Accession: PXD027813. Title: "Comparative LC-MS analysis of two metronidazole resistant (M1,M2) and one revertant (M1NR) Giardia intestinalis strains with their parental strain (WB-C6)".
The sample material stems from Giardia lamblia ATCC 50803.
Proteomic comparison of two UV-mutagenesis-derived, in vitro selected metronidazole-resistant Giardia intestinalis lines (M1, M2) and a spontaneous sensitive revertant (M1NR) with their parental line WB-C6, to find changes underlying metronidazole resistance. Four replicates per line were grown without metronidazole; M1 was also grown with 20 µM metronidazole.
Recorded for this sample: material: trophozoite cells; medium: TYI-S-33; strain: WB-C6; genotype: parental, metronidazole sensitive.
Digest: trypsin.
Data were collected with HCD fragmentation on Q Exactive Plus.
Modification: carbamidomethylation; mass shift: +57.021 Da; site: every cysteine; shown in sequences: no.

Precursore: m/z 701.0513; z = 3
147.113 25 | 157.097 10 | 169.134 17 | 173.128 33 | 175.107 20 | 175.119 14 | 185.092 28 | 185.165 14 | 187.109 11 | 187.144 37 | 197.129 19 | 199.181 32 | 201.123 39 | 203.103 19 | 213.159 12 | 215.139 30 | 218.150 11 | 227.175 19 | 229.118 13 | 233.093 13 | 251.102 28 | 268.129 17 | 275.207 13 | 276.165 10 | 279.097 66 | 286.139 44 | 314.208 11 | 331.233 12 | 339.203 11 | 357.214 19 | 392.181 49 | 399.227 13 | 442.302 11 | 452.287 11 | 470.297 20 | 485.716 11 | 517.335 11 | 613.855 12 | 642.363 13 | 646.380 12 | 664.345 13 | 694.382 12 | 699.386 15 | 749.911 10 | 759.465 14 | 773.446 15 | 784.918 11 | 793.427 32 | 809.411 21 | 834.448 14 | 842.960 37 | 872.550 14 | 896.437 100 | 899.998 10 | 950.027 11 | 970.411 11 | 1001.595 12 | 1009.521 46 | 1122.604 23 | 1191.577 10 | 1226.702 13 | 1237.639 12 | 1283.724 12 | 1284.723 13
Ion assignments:
  147.113 y1 +K
  275.207 y2 +K
  517.335 y4 +EI
  646.380 y5 +E
  759.465 y6 +L
  872.550 y7 +L
  1001.595 y8 +E
  1226.702 y10 +PQ
  613.855 y10(2+)
  1283.724 y11 +G
  642.363 y11(2+)
  699.386 y12(2+) +N
  749.911 y13(2+) +T
  793.427 y14(2+) +S
  842.960 y15(2+) +V
  950.027 y17(2+) +TI
  203.103 b2 +TT
  784.918 y14-NH3(2+)
  834.448 y15-NH3(2+)
  185.092 b2-H2O
  286.139 b3-H2O
  399.227 b4-H2O
  175.107 a2
  314.208 int(TIV)
  1284.723 y11 13C
Leading candidate: TTTIVSTNGPQELLEEIKK - 0.99
Theoretical neutral mass: 2100.1314 Da; Mass error: +0.3 ppm; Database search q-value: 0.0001; Taxon: Giardia intestinalis; Precursor neutral mass: 2100.132 Da